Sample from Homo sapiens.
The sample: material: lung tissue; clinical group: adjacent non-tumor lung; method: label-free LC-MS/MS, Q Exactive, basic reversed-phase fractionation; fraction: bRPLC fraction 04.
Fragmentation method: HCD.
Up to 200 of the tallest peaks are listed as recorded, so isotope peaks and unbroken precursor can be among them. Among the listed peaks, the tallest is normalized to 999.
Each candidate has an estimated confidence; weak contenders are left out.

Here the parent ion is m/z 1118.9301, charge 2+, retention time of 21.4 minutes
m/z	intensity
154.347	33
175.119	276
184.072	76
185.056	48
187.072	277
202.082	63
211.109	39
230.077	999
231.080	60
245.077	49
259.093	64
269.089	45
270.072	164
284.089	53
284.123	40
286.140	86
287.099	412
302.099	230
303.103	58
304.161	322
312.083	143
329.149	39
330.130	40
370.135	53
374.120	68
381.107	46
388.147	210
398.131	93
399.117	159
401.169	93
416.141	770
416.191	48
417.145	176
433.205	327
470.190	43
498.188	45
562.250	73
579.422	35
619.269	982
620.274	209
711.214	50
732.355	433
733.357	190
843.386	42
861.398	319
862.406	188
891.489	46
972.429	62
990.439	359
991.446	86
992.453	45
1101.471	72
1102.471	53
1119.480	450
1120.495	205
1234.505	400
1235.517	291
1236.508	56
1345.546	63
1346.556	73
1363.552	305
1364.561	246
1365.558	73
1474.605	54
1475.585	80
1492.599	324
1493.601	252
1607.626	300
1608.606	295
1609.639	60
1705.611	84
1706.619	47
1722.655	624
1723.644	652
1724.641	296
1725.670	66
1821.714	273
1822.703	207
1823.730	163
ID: NDGEVDDEEDEEELGEEER
Reliability: 99%
Elemental formula: C86H129N23O47 | Calculated monoisotopic mass: 2235.8411 Da | Precursor error: +2.0 ppm | Matched intensity: 86% | Backbone bonds with an ion: 16 of 18 | From protein: Acidic leucine-rich nuclear phosphoprotein 32 family member A (ANP32A, P39687) | Position in protein: 215-233 | Species: Homo sapiens | Residues whose order the peaks leave open: N1-D2, D10-E11
Annotated peaks:
m/z 230.077: b2
m/z 619.269: y5
m/z 416.141: b4
m/z 1723.644: y14+i
m/z 1722.655: y14
m/z 732.355: y6
m/z 287.099: b3
m/z 1234.505: y10
m/z 990.439: y8
m/z 433.205: y3
m/z 1492.599: y12
m/z 304.161: y2
m/z 861.398: y7
m/z 1363.552: y11
m/z 1607.626: y13
m/z 1724.641: y14+2i
m/z 1235.517: y10+i
m/z 187.072: int(GE)
m/z 175.119: y1
m/z 1821.714: y15
m/z 1493.601: y12+i
m/z 1364.561: y11+i
m/z 302.099: int(DGE)
m/z 388.147: a4
m/z 620.274: y5+i
m/z 1822.703: y15+i
m/z 733.357: y6+i
m/z 862.406: y7+i
m/z 417.145: b4+i
m/z 270.072: b3-17
m/z 399.117: b4-17
m/z 398.131: b4-18
m/z 401.169: int(DGEV)
m/z 286.140: int(GEV)
m/z 991.446: y8+i
m/z 1705.611: y14-17
m/z 1475.585: y12-17
m/z 562.250: y4
m/z 1346.556: y11-18+i
m/z 1365.558: y11+2i
m/z 1101.471: y9-18
m/z 374.120: int(DEE)
m/z 259.093: int(EE)
m/z 202.082: a2
m/z 1345.546: y11-18
m/z 972.429: y8-18
m/z 231.080: b2+i
m/z 303.103: int(DGE)+i
m/z 1474.605: y12-18
m/z 1102.471: y9-18+i
m/z 284.089: int(DGE-18)
m/z 245.077: int(DE)
m/z 1706.619: y14-17+i
m/z 992.453: y8+2i
m/z 498.188: b5-17
m/z 269.089: b3-18
m/z 843.386: y7-18
m/z 330.130: int(VDD)